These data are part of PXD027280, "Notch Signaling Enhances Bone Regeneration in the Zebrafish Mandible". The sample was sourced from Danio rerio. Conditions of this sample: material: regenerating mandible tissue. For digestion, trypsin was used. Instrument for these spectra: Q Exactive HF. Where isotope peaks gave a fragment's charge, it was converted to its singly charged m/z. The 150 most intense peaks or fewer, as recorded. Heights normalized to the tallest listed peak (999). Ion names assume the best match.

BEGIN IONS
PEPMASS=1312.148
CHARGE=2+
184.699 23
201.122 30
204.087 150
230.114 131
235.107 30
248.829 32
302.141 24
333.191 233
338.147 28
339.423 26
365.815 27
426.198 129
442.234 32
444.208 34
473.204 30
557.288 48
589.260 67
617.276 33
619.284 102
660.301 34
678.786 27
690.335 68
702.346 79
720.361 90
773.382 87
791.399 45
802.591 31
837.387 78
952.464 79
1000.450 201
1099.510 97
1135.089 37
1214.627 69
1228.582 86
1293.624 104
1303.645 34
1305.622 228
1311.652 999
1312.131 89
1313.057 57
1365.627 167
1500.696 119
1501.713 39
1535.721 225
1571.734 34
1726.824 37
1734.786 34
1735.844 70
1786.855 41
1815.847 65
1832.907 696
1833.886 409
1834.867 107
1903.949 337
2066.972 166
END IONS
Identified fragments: y2 +WK (333.191), y5 +NGD (619.284), y7 +FA (837.387), y8 +Y (1000.450), y9 +V (1099.510), y10 +E (1228.582), y11 +H (1365.627), y13 +GL (1535.721), y15 +SL (1735.844), y16 +P (1832.907), y17 +A (1903.949), y17²⁺ (952.464), y18 +Y (2066.972), b5 (444.208), b6 +L (557.288), b7 +Y (720.361), b8 +A (791.399), y16-NH3 (1815.847), b5-H2O (426.198), b7-H2O (702.346), b8-H2O (773.382), p-NH3²⁺ (1303.645), LS internal (201.122), YA internal (235.107)
Interpretation: ADGLSLYAPSLGLHEVYFANGDWK
Certainty: very strong, 99%
Elemental formula: C122H175N29O36 | Theoretical neutral mass: 2622.2755 Da | Bond coverage: 13 of 23 | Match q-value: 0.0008 | Protein's organism: Danio rerio | Precursor neutral mass: 2622.281 Da